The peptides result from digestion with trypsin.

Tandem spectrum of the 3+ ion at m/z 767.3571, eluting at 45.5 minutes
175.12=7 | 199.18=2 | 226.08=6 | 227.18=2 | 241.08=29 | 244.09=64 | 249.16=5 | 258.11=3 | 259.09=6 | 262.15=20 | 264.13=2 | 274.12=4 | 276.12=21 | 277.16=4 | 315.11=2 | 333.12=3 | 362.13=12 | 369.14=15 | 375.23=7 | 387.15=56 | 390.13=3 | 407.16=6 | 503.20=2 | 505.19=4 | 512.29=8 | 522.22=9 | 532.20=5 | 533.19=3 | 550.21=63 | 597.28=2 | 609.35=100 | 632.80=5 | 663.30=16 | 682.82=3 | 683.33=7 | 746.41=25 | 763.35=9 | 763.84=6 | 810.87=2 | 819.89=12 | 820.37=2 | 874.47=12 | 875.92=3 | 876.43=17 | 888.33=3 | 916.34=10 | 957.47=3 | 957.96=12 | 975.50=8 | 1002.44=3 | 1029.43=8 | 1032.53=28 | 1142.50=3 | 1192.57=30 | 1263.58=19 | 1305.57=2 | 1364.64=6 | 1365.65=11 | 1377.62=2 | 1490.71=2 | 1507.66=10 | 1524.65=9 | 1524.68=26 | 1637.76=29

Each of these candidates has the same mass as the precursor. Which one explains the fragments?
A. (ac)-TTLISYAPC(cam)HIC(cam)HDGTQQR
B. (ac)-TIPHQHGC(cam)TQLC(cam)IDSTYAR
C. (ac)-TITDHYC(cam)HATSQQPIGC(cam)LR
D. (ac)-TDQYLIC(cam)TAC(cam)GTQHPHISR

Answer: D ((ac)-TDQYLIC(cam)TAC(cam)GTQHPHISR). The b and y ions that match come to 1 for A, 1 for B, 1 for C and 21 for D.

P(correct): 0.99
Ion assignments: 609.35 (y(5)), 244.09 (int(DQ)), 550.21 (b(4)), 387.15 (b(3)), 1192.57 (y(10)), 241.08 (b(2)-18), 1637.76 (y(14)), 1032.53 (y(9)), 1524.68 (y(13)), 746.41 (y(6)), 262.15 (y(2)), 1263.58 (y(11)), 663.30 (b(5)), 369.14 (b(3)-18), 874.47 (y(7)), 1507.66 (y(13)-17), 522.22 (a(4)), 512.29 (y(4)), 975.50 (y(8)), 175.12 (y(1)), 375.23 (y(3)), 1364.64 (y(12)), 407.16 (int(DQY)), 259.09 (b(2)), 532.20 (b(4)-18), 249.16 (int(YL-28)), 277.16 (int(YL)), 274.12 (int(IC(cam))), 333.12 (int(C(cam)TA)), 533.19 (b(4)-17), 682.82 (y(12)^2), 875.92 (y(15)^2), 957.47 (y(16)^2), 227.18 (int(LI)), 199.18 (int(LI-28)), 315.11 (int(C(cam)TA-18)), 810.87 (y(14)-17^2)